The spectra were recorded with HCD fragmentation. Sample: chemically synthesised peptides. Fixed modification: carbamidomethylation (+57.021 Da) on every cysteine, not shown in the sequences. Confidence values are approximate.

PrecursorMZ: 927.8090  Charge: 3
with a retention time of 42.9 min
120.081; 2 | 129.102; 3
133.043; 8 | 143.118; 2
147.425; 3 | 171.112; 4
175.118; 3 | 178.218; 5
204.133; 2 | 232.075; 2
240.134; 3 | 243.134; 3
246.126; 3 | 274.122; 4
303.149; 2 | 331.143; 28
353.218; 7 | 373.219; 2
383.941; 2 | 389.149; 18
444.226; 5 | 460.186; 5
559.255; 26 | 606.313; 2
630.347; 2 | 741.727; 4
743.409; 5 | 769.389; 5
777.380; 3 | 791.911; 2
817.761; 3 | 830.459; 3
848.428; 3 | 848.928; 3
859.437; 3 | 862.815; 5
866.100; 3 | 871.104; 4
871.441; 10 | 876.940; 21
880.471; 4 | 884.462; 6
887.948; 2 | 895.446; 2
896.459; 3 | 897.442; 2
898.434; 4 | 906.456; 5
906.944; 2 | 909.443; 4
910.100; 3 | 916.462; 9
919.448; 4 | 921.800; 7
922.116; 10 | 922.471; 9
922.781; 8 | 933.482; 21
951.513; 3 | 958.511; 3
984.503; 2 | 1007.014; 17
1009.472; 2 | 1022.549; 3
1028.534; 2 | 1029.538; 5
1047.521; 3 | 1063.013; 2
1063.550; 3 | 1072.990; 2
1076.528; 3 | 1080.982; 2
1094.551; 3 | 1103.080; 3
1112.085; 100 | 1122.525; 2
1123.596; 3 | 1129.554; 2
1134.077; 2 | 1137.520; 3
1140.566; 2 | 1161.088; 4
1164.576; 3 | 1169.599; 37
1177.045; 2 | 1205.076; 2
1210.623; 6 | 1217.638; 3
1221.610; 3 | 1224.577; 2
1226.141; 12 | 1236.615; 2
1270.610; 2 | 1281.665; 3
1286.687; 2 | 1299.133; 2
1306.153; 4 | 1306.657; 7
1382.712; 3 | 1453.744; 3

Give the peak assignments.
y9: 880.471
y10: 951.513
y11: 1022.549
y12: 1123.596
y13: 1210.623
y14: 1281.665
y15: 1382.712
y16: 1453.744
y18^2: 848.428
y19^2: 876.940
y20^2: 933.482
y21^2: 1007.014
y22^2: 1063.550
y23^2: 1112.085
y24^2: 1169.599
y25^2: 1226.141
y25^3: 817.761
y26^2: 1306.153
y26^3: 871.104
b2: 171.112
b3: 331.143
b4: 444.226
b5: 559.255
b7: 769.389
b8: 916.462
b9: 1029.538
y1-H2O: 129.102
y23-H2O^2: 1103.080
y24-NH3^2: 1161.088
y25-NH3^2: 1217.638
a2: 143.118
a3: 303.149
prec-H2O^3: 921.800
int. AC: 232.075
int. CL-CO: 246.126
int. CL: 274.122
int. CLD: 389.149
int. ACLD: 460.186
immonium F: 120.081
immonium C(cam): 133.043
y18^2 iso1: 848.928
y26^3 iso1: 871.441
y26^2 iso1: 1306.657

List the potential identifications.
1. VACLDPLFLGNQATASTAASSATTSKAK (0.99)